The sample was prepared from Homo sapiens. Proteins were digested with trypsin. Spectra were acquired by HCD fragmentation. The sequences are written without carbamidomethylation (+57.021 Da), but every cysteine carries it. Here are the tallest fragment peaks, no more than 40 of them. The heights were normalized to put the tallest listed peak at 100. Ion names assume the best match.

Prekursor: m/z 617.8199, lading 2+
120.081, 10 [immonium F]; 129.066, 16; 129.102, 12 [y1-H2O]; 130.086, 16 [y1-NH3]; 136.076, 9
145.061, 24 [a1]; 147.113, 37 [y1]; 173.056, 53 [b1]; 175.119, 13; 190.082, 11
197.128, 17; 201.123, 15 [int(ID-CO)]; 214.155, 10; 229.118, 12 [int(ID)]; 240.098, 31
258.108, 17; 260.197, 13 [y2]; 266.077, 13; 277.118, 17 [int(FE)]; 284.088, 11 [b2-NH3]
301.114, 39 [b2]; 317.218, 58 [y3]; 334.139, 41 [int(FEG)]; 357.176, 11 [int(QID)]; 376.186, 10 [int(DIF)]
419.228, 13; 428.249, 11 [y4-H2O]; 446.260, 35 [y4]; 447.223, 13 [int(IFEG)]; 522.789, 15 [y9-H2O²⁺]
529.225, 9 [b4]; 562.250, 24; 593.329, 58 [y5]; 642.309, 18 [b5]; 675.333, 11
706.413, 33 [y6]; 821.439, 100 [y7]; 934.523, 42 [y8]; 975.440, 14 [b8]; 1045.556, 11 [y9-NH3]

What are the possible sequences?
#1 [+43.0058]-EQIDIFEGIK, 99%